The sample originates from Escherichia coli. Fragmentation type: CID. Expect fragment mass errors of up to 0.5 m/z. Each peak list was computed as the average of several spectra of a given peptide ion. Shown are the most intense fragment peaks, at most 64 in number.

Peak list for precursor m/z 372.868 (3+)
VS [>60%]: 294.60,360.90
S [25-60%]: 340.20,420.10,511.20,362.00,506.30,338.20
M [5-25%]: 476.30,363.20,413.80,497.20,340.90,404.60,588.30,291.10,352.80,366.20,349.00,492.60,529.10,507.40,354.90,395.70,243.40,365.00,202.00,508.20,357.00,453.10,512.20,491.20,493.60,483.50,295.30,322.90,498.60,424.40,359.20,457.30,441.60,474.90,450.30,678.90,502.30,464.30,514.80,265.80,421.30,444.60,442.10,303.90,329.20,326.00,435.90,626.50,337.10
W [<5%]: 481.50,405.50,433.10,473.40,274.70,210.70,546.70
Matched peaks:
291.10 → y3 +GSK
420.10 → y4 +E
491.20 → y5 +A
588.30 → y6 +P
294.60 → y6++
338.20 → y7++ +S
502.30 → y10++ +NTL
529.10 → b5
413.80 → b8++ +PAE
511.20 → b5-H2O
340.20 → b7-H2O++
421.30 → y4 M+1
512.20 → b5-H2O M+1
Putative IDs:
#1 LNTLSPAEGSK 0.99
Modified residues: none
Elemental formula: C47H81N13O18
Calculated monoisotopic mass: 1115.5823 Da
Bonds covered: 6 of 10
From protein: Large ribosomal subunit protein uL15 (rplO, P02413)
Order not shown by the fragments: N2-L4, G9-K11